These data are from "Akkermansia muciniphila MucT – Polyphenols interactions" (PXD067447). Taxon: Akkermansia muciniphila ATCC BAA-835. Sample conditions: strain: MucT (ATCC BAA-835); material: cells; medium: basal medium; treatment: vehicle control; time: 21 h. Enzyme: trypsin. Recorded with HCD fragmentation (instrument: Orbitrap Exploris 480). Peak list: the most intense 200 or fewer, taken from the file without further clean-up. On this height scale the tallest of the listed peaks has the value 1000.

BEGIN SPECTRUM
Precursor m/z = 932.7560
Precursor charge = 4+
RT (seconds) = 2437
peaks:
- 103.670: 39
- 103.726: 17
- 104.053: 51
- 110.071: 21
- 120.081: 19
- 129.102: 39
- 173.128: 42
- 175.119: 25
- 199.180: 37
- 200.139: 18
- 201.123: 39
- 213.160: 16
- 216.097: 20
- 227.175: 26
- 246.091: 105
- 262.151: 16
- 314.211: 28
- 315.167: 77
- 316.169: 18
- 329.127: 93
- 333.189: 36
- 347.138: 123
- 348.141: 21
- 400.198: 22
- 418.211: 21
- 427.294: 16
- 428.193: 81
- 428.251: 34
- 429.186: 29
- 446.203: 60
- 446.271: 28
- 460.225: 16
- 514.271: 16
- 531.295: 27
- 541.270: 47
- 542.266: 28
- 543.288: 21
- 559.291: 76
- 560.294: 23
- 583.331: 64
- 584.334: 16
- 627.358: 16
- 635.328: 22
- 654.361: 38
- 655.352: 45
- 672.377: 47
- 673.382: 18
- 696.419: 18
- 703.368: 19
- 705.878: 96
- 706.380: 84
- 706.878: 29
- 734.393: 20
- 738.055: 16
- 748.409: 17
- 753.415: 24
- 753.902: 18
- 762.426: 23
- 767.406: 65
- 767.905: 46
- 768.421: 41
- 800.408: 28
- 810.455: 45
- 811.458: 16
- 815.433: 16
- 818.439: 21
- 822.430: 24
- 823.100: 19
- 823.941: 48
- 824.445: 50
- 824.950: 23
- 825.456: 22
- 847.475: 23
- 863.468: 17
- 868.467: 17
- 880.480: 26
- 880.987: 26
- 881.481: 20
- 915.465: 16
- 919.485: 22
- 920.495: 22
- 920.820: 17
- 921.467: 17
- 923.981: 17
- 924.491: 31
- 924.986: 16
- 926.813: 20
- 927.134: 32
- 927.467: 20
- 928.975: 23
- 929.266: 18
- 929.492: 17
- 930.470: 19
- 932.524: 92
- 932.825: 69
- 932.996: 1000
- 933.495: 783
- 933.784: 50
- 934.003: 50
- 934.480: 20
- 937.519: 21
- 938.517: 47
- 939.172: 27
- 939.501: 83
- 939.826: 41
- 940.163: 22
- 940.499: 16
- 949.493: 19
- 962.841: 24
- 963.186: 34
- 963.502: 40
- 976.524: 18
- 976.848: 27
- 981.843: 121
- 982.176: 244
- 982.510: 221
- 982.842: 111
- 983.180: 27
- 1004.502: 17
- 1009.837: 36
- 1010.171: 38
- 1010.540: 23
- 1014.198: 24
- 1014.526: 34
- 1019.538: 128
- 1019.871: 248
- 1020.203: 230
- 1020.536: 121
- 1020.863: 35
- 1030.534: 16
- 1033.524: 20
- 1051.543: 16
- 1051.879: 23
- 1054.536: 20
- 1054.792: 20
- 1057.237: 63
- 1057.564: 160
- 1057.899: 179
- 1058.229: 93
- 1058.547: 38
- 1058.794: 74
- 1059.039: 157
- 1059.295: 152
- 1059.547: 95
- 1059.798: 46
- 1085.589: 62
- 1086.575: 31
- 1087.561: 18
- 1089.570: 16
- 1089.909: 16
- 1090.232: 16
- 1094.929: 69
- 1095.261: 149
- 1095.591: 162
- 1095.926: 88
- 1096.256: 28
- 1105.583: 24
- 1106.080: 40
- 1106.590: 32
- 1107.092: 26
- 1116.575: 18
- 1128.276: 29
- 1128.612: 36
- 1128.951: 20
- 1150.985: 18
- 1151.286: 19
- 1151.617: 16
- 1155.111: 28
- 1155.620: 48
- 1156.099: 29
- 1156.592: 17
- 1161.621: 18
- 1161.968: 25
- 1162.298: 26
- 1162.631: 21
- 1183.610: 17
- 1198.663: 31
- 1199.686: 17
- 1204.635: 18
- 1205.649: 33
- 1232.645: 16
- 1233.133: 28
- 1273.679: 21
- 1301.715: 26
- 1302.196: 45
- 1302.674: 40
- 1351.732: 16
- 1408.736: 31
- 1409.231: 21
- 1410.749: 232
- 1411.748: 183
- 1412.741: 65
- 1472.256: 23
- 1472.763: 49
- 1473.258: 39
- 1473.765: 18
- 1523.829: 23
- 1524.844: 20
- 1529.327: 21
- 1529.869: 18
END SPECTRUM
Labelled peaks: 175.119 y1+ +R; 262.151 y2+ +S; 333.189 y3+ +A; 446.271 y4+ +L; 583.331 y5+ +H; 696.419 y6+ +I; 810.455 y7+ +N; 938.517 y8+ +Q; 1085.589 y9+ +F; 543.288 y9++; 1198.663 y10+ +I; 1410.749 y12+ +PD; 705.878 y12++; 1523.829 y13+ +L; 762.426 y13++; 1105.583 y19++; 1155.111 y20++ +V; 1204.635 y21++ +V; 939.172 y26+++; 962.841 y27+++ +A; 1472.256 y28++ +G; 981.843 y28+++; 1019.538 y29+++ +I; 1057.237 y30+++ +I; 1161.621 y33+++ +TVL; 246.091 b2+ +MN; 347.138 b3+ +T; 446.203 b4+ +V; 559.291 b5+ +L; 672.377 b6+ +I; 1094.929 b31+++; 920.495 y8-H2O+; 753.415 y13-H2O++; 753.902 y13-NH3++; 329.127 b3-H2O+; 428.193 b4-H2O+; 429.186 b4-NH3+; 541.270 b5-H2O+; 542.266 b5-NH3+; 654.361 b6-H2O+; 655.352 b6-NH3+; 768.421 b7-NH3+; 1010.540 b11-NH3+; 1302.674 b14-H2O+; 1030.534 b21-NH3++; 418.211 a4+; 531.295 a5+; 173.128 int(TV-CO); 199.180 int(LI-CO); 201.123 int(TV); 213.160 int(VL); 216.097 int(NT); 227.175 int(LI); 315.167 int(NTV); 427.294 int(TVLI); 428.251 int(NTVL); 104.053 immonium M; 110.071 immonium H; 120.081 immonium F; 316.169 int(NTV) 13C; 348.141 b3+ 13C; 560.294 b5+ 13C; 584.334 y5+ 13C; 673.382 b6+ 13C; 706.380 y12++ 13C; 706.878 y12++ 13C2; 811.458 y7+ 13C; 939.501 y26+++ 13C; 982.176 y28+++ 13C; 982.510 y28+++ 13C2; 982.842 y28+++ 13C3; 1019.871 y29+++ 13C; 1020.203 y29+++ 13C2; 1020.536 y29+++ 13C3; 1057.564 y30+++ 13C; 1057.899 y30+++ 13C2; 1058.229 y30+++ 13C3; 1095.261 b31+++ 13C; 1095.591 b31+++ 13C2; 1095.926 b31+++ 13C3; 1106.080 y19++ 13C; 1106.590 y19++ 13C2; 1107.092 y19++ 13C3; 1155.620 y20++ 13C; 1411.748 y12+ 13C; 1412.741 y12+ 13C2; 1472.763 y28++ 13C; 1473.258 y28++ 13C2; 1473.765 y28++ 13C3; 1524.844 y13+ 13C
Suggested sequence: MNTVLIIGAGGVGHVVANKC[Propionamide]AQLPDIFQNIHLASR
How sure: 0.70
Alternatives: none of these [0.30]
Neutral mass: 3726.995 Da